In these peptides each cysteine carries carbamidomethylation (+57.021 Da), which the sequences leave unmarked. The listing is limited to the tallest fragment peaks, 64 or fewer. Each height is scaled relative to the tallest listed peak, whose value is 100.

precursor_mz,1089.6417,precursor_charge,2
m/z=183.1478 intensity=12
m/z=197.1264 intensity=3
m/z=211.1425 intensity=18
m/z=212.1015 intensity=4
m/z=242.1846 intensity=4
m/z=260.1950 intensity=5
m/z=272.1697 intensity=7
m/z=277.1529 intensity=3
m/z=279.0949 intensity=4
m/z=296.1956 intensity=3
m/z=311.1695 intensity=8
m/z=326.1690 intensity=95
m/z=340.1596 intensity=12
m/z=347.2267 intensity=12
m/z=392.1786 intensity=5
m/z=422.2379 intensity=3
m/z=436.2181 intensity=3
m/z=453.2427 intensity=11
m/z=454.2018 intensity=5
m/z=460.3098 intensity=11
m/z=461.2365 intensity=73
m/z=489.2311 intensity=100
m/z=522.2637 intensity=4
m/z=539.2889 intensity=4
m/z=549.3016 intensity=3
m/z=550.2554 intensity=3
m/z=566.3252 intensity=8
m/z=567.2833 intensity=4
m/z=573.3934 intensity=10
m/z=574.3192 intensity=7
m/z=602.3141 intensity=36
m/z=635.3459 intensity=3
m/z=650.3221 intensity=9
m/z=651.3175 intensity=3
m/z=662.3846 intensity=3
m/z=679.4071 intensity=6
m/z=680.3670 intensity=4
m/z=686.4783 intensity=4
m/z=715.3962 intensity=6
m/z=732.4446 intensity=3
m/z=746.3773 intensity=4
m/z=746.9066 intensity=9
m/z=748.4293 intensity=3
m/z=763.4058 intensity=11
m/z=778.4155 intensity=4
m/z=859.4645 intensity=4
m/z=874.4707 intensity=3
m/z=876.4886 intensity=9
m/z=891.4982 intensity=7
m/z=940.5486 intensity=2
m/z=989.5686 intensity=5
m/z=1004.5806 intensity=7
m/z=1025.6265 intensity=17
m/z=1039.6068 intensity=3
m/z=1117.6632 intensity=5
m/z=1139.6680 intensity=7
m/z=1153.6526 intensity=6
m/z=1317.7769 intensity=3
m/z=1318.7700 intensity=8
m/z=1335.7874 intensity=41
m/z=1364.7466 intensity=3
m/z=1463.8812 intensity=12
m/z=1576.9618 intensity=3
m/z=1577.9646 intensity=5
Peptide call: [Delta:H(2)C(2)]-IADYLIKPVNPNQILLSLK
Conf.: probable
Theoretical neutral mass: 2177.2824 Da; Share of listed intensity explained: 85%; Cleavages seen: 15 of 18; Source protein: Response regulator receiver protein (Fjoh_2906, A5FFU4); Protein positions: 98-116; Taxon: Flavobacterium johnsoniae; Stretches of unproven order: I1-A2, P11-N12, L18-K19
Annotation:
489.23 b4
326.17 b3
461.24 a4
1335.79 y12
602.31 b5
211.14 b2
1025.63 y9
1463.88 y13
347.23 y3
183.15 a2
340.16 PNQ internal
453.24 PNQI internal
460.31 y4
573.39 y5
650.32 PVNPNQ internal
746.91 b13(2+)
1318.77 y12-NH3
566.33 PNQIL internal
311.17 PVN internal
1139.67 y10
574.32 a5
1153.65 b10
715.40 b6
679.41 PNQILL internal
454.20 NPNQ internal
1577.96 y14 13C
392.18 DYL internal
260.20 y2
242.18 y2-H2O
522.26 PVNPN internal
686.48 y6
212.10 NP internal
279.09 DY internal
1576.96 y14
277.15 YL internal
732.44 y13(2+)
1364.75 b12
197.13 PV internal
1317.78 y12-H2O
1039.61 b9
940.55 b8

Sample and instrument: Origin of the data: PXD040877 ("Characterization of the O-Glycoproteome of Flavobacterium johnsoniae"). Species: Flavobacterium johnsoniae UW101. Experimental condition: strain: UW101; material: soluble fraction; extract: SDS-PAGE gel bands, trypsin digest. The digestion used trypsin. Mass spectrometer: Orbitrap Fusion Lumos.